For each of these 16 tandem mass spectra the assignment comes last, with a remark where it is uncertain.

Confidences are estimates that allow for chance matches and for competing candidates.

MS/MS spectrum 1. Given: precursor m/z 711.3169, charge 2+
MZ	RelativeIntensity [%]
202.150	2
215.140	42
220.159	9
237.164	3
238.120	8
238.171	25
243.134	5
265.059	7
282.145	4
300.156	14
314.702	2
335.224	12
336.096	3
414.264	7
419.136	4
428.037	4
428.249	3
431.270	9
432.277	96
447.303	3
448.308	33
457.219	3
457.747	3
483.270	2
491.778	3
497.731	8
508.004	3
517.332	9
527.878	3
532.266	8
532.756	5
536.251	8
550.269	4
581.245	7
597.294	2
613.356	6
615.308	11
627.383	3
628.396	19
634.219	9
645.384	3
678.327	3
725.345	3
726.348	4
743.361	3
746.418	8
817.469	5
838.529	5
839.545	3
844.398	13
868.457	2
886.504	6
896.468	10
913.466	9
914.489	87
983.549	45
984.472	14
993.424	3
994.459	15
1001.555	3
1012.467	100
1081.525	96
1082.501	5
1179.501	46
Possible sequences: {"EIPS[Phospho]ATQS[Phospho]PISK[Label:2H(4)]": "99%"}
Modifications: phosphorylation on S4, phosphorylation on S8 and a SILAC label on K12 | Explained intensity: 35% | Protein match: Myb-binding protein 1A (MYBBP1A, Q9BQG0) | Protein positions: 1156-1167
Fragment annotation: 215.14 a2, 220.16 y2-H2O, 238.17 y2, 243.13 b2, 336.10 int. PS[Phospho]A, 448.31 y4, 517.33 y5-H3PO4, 581.25 y10-H2O^2+, 597.29 y5-H2O, 615.31 y5, 645.38 y6-H3PO4, 743.36 y6, 817.47 y8-H3PO4, 984.47 y9-H3PO4, 1081.53 y10-H3PO4, 1179.50 y10

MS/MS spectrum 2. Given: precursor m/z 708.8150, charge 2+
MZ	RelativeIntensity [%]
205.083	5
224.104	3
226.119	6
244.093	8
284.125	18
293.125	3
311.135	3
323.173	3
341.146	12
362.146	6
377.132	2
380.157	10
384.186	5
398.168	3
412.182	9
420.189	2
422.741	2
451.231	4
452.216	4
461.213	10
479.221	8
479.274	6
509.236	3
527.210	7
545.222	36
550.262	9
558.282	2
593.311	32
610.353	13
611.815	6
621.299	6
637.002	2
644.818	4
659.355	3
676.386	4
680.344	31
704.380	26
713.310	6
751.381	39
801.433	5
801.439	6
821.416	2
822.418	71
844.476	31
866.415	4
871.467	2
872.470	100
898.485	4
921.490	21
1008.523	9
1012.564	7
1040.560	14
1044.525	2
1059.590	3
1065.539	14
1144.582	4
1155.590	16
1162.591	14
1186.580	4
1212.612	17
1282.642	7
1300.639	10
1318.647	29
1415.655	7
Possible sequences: {"S[Phospho]SPGSVAASPSGGGGR[Label:13C(6)]": "80%", "SS[Phospho]PGSVAASPSGGGGR[Label:13C(6)]": "15%"}
Protein match: Oxysterol-binding protein-related protein 10 (OSBPL10, Q9BXB5) | Protein positions: 56-71
Fragment annotation (best match): 311.14 b4-H3PO4, 398.17 b5-H3PO4, 593.31 y7, 680.34 y8, 751.38 y9, 822.42 y10, 921.49 y11, 1008.52 y12, 1065.54 y13, 1144.58 y14-H2O, 1162.59 y14

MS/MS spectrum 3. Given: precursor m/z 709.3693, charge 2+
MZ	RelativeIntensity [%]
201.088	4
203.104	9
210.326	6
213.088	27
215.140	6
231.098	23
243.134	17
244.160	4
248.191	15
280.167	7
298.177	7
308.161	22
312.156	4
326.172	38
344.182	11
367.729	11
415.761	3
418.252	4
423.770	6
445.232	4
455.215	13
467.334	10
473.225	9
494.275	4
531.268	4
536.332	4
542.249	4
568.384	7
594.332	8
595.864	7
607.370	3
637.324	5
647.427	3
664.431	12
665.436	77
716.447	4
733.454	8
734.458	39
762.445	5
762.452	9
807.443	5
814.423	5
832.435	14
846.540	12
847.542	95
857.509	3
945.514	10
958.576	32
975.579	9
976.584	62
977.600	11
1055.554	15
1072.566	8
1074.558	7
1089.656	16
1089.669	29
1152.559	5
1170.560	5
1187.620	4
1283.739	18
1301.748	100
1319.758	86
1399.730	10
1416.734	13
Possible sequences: {"ETIELS[Phospho]PTGR[Label:13C(6)]PK[Label:2H(4)]": "99%"}
Modifications: phosphorylation on S6, a heavy SILAC label on R10 and a SILAC label on K12 | Explained intensity: 57% | Protein match: Lymphoid-specific helicase (HELLS, Q9NRZ9) | Protein positions: 498-509
Fragment annotation: 203.10 a2, 213.09 b2-H2O, 215.14 int. TI, 231.10 b2, 243.13 int. IE, 248.19 y2, 326.17 b3-H2O, 344.18 b3, 367.73 y7-H3PO4^2+, 418.25 int. PTGR[Label:13C(6)], 445.23 a4, 455.22 b4-H2O, 467.33 y4, 473.23 b4, 568.38 y5, 594.33 y10^2+, 595.86 y11-H3PO4^2+, 647.43 y6-H2O, 665.44 y6, 734.46 y7-H3PO4, 814.42 y7-H2O, 832.44 y7, 847.54 y8-H3PO4, 945.51 y8, 976.58 y9-H3PO4, 977.60 y9-H3PO4 isotope, 1072.57 b10-H3PO4, 1074.56 y9, 1089.67 y10-H3PO4, 1170.56 b10

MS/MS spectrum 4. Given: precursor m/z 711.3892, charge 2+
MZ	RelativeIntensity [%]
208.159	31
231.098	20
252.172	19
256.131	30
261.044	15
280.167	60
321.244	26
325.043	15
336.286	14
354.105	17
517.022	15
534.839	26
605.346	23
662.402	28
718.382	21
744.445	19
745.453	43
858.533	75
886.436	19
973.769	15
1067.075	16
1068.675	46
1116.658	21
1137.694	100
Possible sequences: {"SVS[Phospho]PLLSTHVLGK[Label:2H(4)]": "75%", "S[Phospho]VSPLLSTHVLGK[Label:2H(4)]": "15%"}
Protein match: Myb/SANT-like DNA-binding domain-containing protein 3 (MSANTD3, Q96H12) | Protein positions: 96-108
Fragment annotation (best match): 208.16 y2, 256.13 b3-H3PO4, 321.24 y3, 354.11 b3, 534.84 y10^2+, 662.40 parent-H3PO4^2+, 745.45 y7, 858.53 y8, 1068.68 y10, 1137.69 y11-H3PO4

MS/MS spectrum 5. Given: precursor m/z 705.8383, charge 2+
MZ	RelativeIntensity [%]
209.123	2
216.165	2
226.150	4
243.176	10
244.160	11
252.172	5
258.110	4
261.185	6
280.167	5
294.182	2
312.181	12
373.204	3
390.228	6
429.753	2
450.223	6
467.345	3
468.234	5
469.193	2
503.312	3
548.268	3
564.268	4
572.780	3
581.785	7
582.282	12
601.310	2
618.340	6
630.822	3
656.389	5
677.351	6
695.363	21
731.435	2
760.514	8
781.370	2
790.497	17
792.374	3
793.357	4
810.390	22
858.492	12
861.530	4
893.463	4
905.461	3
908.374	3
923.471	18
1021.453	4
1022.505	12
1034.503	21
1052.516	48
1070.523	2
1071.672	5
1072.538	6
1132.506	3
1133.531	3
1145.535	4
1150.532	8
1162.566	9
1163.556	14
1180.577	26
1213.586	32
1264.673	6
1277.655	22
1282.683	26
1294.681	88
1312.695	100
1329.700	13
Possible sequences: {"K[Label:2H(4)]QELDLNSS[Phospho]MR[Label:13C(6)]": "70%", "K[Label:2H(4)]QELDLNS[Phospho]SMR[Label:13C(6)]": "30%"}
Protein match: Protein PALS1 (PALS1, Q8N3R9) | Protein positions: 76-86
Fragment annotation (best match): 243.18 b2-H2O, 244.16 b2-NH3, 261.19 b2, 312.18 y2, 373.20 b3-NH3, 390.23 b3, 468.23 y4-H3PO4, 503.31 b4, 582.28 y5-H3PO4, 601.31 b5-NH3, 618.34 b5, 695.36 y6-H3PO4, 731.44 b6, 793.36 y6, 810.39 y7-H3PO4, 908.37 y7, 923.47 y8-H3PO4, 1021.45 y8, 1052.52 y9-H3PO4, 1132.51 y9-H2O, 1150.53 y9, 1180.58 y10-H3PO4

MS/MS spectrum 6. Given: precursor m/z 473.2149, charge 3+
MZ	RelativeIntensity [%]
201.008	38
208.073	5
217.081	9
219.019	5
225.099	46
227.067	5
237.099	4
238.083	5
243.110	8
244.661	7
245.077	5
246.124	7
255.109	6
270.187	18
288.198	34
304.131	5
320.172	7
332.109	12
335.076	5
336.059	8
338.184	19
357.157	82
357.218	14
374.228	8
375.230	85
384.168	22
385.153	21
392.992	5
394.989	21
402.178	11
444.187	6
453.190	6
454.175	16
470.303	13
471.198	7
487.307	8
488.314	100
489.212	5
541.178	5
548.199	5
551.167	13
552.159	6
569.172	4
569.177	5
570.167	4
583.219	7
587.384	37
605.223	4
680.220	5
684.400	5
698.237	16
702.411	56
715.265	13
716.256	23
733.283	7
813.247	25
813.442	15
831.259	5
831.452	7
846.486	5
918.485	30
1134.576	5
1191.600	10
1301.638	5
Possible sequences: {"QGS[Phospho]FSEDVISHK[Label:2H(4)]": "99%"}
Modifications: phosphorylation on S3 and a SILAC label on K12 | Explained intensity: 61% | Protein match: Microtubule-actin cross-linking factor 1, isoforms 1/2/3/4/5 (MACF1, Q9UPN3) | Protein positions: 3925-3936
Fragment annotation: 217.08 int. SE, 225.10 int. SH, 227.07 int. ED-H2O, 244.66 y4^2+, 245.08 int. ED, 255.11 b3-H3PO4, 270.19 y2-H2O, 288.20 y2, 320.17 int. ISH-H2O, 332.11 int. SED, 335.08 b3-H2O, 336.06 b3-NH3, 338.18 int. ISH, 357.22 y3-H2O, 375.23 y3, 402.18 b4-H3PO4, 470.30 y4-H2O, 488.31 y4, 489.21 b5-H3PO4, 569.18 b5-H2O, 587.38 y5, 684.40 y6-H2O, 702.41 y6, 733.28 b7-H3PO4, 813.25 b7-H2O, 813.44 y7-H2O, 831.26 b7, 831.45 y7, 918.49 y8, 1134.58 y10-H3PO4, 1191.60 y11-H3PO4

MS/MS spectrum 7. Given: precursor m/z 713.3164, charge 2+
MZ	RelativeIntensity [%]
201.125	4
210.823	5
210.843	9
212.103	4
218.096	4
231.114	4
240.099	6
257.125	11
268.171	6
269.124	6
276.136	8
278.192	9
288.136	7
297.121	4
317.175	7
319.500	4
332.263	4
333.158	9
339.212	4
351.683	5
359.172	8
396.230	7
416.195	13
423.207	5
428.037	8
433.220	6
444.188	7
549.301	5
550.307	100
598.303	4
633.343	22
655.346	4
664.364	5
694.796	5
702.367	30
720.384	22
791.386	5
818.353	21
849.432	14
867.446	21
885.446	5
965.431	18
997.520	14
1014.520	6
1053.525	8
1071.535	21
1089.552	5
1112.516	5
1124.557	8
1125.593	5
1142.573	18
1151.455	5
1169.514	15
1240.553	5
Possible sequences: {"GQAGFFST[Phospho]PGGASR[Label:13C(6)]": "98%"}
Modifications: phosphorylation on T8 and a heavy SILAC label on R14 | Explained intensity: 59% | Protein match: Exocyst complex component 8 (EXOC8, Q8IYI6) | Protein positions: 135-148
Fragment annotation: 212.10 int. PGG, 240.10 b3-NH3, 257.13 b3, 268.17 y2, 276.14 int. AGF, 297.12 b4-NH3, 317.18 y7-H3PO4^2+, 339.21 y3, 396.23 y4, 423.21 int. AGFF, 444.19 b5-NH3, 550.31 y6, 633.34 y7-H3PO4, 720.38 y8-H3PO4, 818.35 y8, 867.45 y9-H3PO4, 965.43 y9, 1014.52 y10-H3PO4, 1071.54 y11-H3PO4, 1142.57 y12-H3PO4, 1169.51 y11, 1240.55 y12

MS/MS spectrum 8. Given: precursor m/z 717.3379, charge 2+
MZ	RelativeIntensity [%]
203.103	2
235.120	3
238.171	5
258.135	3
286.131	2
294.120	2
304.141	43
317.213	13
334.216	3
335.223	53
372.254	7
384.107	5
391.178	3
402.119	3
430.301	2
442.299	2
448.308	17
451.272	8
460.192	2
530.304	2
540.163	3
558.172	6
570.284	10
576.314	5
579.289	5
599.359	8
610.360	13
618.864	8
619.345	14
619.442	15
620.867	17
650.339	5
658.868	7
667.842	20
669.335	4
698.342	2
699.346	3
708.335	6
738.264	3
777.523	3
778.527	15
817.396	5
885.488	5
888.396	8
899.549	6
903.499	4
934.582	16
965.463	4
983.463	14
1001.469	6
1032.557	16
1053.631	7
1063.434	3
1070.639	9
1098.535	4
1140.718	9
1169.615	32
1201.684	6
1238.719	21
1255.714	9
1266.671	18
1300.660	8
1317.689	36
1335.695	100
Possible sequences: {"S[Phospho]PHSS[Phospho]PTK[Label:2H(4)]LPSK[Label:2H(4)]": "90%", "S[Phospho]PHS[Phospho]SPTK[Label:2H(4)]LPSK[Label:2H(4)]": "5%"}
Modifications: phosphorylation on S1, phosphorylation on S5, a SILAC label on K8 and a SILAC label on K12 | Explained intensity: 39% | Protein match: Nck-associated protein 5-like (NCKAP5L, Q9HCH0) | Protein positions: 810-821
Fragment annotation (best match): 238.17 y2, 304.14 b3-H3PO4, 317.21 y3-H2O, 335.22 y3, 384.11 b3-H2O, 391.18 b4-H3PO4, 402.12 b3, 430.30 y4-H2O, 448.31 y4, 558.17 b5-H3PO4, 576.31 y10-H2O^2+, 708.34 parent-H2O^2+, 778.53 y7, 888.40 b8-H3PO4, 934.58 y9-H3PO4, 1001.47 b9-H3PO4, 1032.56 y9, 1098.54 b10-H3PO4, 1169.62 y10, 1266.67 y11

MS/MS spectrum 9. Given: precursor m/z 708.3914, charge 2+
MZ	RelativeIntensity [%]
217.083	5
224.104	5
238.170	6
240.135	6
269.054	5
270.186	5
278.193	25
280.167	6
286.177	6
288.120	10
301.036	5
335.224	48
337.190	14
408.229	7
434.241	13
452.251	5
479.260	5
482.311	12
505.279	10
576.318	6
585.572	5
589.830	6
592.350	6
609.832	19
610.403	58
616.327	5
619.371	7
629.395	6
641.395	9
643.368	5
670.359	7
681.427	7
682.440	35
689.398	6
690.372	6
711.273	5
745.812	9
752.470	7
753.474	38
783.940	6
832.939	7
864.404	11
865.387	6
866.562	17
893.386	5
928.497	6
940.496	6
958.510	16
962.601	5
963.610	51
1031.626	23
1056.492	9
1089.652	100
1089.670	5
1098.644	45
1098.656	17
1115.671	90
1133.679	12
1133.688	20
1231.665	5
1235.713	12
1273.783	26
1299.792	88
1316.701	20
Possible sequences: {"AITS[Phospho]PLAAGSK[Label:2H(4)]PSK[Label:2H(4)]": "90%", "AIT[Phospho]SPLAAGSK[Label:2H(4)]PSK[Label:2H(4)]": "5%"}
Modifications: phosphorylation on S4, a SILAC label on K11 and a SILAC label on K14 | Explained intensity: 23% | Protein match: HMG domain-containing protein 4 (HMGXB4, Q9UGU5) | Protein positions: 115-128
Fragment annotation (best match): 238.17 y2, 286.18 b3, 335.22 y3, 452.25 b5-H3PO4, 482.31 y10^2+, 616.33 y12^2+, 682.44 y7, 753.47 y8, 866.56 y9, 963.61 y10, 1133.68 y12-H3PO4, 1231.67 y12

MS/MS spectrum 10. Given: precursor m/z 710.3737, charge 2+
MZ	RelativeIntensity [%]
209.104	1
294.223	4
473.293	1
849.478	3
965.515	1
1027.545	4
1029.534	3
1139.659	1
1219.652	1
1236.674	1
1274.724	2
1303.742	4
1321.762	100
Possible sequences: {"LS[Phospho]QR[Label:13C(6)]PTVEELR[Label:13C(6)]": "90%"}
Modifications: phosphorylation on S2, a heavy SILAC label on R4 and a heavy SILAC label on R11 | Explained intensity: 8% | Protein match: Phosphatase and actin regulator 1 (PHACTR1, Q9C0D0) | Protein positions: 504-514
Fragment annotation: 294.22 y2, 473.29 b4-H3PO4, 849.48 y7, 1139.66 y9

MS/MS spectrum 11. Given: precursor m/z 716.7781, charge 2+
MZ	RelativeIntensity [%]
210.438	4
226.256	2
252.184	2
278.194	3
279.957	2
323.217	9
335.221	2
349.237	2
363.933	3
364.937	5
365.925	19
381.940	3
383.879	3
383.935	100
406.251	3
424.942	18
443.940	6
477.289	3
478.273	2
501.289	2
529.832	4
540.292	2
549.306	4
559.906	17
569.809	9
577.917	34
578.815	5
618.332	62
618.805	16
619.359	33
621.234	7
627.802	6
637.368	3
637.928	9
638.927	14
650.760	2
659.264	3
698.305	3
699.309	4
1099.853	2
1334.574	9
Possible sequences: {"AYSS[Phospho]PSTT[Phospho]PEAR[Label:13C(6)]": "45%", "AYS[Phospho]SPSTT[Phospho]PEAR[Label:13C(6)]": "25%"}
Fragment annotation (best match): 252.18 y2, 478.27 y4, 659.26 y5

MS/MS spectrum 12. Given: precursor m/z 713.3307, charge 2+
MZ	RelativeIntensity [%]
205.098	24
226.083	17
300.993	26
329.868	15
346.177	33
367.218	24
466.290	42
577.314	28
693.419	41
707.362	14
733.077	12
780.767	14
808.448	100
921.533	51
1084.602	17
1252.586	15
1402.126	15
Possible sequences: {"SSS[Phospho]YLDNLVWR[Label:13C(6)]": "60%", "S[Phospho]SSYLDNLVWR[Label:13C(6)]": "20%", "SS[Phospho]SYLDNLVWR[Label:13C(6)]": "20%"}
Protein match: Mitogen-activated protein kinase 6 (MAPK6, Q16659) | Protein positions: 450-460
Fragment annotation (best match): 367.22 y2, 466.29 y3, 577.31 y9-H3PO4^2+, 693.42 y5, 808.45 y6, 921.53 y7, 1084.60 y8

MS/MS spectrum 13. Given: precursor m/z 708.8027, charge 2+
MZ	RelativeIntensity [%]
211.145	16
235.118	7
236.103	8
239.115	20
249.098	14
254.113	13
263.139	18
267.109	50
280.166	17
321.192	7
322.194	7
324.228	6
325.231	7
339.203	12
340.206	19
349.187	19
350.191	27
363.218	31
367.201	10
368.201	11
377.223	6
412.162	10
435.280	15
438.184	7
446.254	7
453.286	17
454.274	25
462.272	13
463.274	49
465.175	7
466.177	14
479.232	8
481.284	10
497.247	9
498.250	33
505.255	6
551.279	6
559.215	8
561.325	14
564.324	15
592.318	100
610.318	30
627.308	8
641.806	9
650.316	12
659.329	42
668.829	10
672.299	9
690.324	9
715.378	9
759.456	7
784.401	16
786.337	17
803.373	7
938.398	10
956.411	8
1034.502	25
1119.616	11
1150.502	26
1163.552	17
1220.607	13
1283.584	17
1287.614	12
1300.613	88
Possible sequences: {"HEYELNST[Phospho]PDK[Label:2H(4)]": "80%", "HEYELNS[Phospho]TPDK[Label:2H(4)]": "15%"}
Protein match: Protein TASOR (TASOR, Q9UK61) | Protein positions: 812-822
Fragment annotation (best match): 239.12 a2, 249.10 b2-H2O, 267.11 b2, 363.22 y3, 412.16 b3-H2O, 446.25 y4-H3PO4, 559.22 b4, 672.30 b5, 786.34 b6, 956.41 b8-H3PO4, 1150.50 y9

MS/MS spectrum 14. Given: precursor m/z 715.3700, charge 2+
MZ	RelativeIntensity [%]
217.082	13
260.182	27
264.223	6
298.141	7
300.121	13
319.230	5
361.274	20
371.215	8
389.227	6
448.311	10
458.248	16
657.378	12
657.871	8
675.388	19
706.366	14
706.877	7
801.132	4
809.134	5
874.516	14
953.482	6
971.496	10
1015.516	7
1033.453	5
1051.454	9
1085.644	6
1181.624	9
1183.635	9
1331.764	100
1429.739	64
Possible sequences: {"R[Label:13C(6)]PES[Phospho]PSEISPIK[Label:2H(4)]": "98%"}
Modifications: a heavy SILAC label on R1, phosphorylation on S4 and a SILAC label on K12 | Explained intensity: 50% | Protein match: Wings apart-like protein homolog (WAPL, Q7Z5K2) | Protein positions: 218-229
Fragment annotation: 260.18 b2, 264.22 y2, 361.27 y3, 371.22 b3-H2O, 389.23 b3, 448.31 y4, 458.25 b4-H3PO4, 706.37 parent-H2O^2+, 706.88 parent-H2O^2+ isotope, 874.52 y8, 971.50 b9-H3PO4, 1051.45 b9-H2O, 1181.62 b11-H3PO4, 1429.74 parent

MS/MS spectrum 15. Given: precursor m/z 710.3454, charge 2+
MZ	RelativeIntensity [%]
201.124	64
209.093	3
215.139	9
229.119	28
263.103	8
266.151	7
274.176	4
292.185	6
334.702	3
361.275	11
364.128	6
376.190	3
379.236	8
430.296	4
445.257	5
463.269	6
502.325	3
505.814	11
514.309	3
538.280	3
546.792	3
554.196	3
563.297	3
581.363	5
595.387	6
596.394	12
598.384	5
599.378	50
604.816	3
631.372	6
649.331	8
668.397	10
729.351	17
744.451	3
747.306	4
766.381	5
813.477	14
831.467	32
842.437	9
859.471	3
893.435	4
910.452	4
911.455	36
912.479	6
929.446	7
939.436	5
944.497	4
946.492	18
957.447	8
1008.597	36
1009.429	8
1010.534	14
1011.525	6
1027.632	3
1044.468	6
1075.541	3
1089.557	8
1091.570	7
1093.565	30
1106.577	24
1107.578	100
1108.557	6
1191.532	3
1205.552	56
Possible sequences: {"LTPVS[Phospho]LSNS[Phospho]PIK[Label:2H(4)]": "95%"}
Modifications: phosphorylation on S5, phosphorylation on S9 and a SILAC label on K12 | Explained intensity: 34% | Protein match: Transcriptional regulator ATRX (ATRX, P46100) | Protein positions: 590-601
Fragment annotation: 215.14 b2, 361.28 y3, 364.13 int. PVS[Phospho], 430.30 y4-H3PO4, 604.82 y11-H3PO4^2+, 631.37 y6-H3PO4, 729.35 y6, 744.45 y7-H3PO4, 842.44 y7, 911.46 y8-H3PO4, 1009.43 y8, 1107.58 y10-H3PO4, 1205.55 y10

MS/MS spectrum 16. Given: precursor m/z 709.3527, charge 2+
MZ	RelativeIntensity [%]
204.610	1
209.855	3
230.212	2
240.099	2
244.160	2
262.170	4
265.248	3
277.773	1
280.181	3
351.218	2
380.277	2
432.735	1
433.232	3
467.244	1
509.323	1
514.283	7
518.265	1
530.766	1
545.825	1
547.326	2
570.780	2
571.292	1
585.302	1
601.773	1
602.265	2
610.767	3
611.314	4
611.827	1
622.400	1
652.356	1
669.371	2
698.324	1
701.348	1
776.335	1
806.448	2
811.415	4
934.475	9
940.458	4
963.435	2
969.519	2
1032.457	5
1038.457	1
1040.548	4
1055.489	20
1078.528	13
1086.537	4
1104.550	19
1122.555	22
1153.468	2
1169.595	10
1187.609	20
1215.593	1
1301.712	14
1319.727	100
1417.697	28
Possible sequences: {"K[Label:2H(4)]K[Label:2H(4)]DELS[Phospho]DYAEK[Label:2H(4)]": "99%"}
Modifications: a SILAC label on K1, a SILAC label on K2, phosphorylation on S6 and a SILAC label on K11 | Explained intensity: 35% | Protein match: Transcriptional regulator ATRX (ATRX, P46100) | Protein positions: 1056-1066
Fragment annotation: 262.17 y2-H2O, 265.25 b2, 280.18 y2, 351.22 y3, 380.28 b3, 509.32 b4, 514.28 y4, 585.30 b10-H3PO4^2+, 622.40 b5, 698.32 y6-H3PO4, 806.45 b7-H3PO4, 811.42 y7-H3PO4, 940.46 y8-H3PO4, 969.52 b8-H3PO4, 1038.46 y8, 1040.55 b9-H3PO4, 1055.49 y9-H3PO4, 1153.47 y9, 1169.60 b10-H3PO4, 1187.61 y10-H3PO4, 1417.70 parent

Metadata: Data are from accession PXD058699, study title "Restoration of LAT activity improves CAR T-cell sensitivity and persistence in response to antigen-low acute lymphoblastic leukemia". Material from Homo sapiens was analysed. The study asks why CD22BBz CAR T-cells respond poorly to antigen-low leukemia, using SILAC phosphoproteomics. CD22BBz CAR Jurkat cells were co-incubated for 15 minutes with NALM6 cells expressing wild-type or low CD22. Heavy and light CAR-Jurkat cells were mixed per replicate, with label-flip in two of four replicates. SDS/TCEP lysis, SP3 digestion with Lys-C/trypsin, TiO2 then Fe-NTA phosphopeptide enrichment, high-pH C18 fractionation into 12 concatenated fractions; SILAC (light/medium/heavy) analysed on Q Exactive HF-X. Peptides were generated by digestion with trypsin. MS used: Q Exactive HF-X. Fragment m/z values are singly charged equivalents where a charge could be assigned, and as recorded otherwise.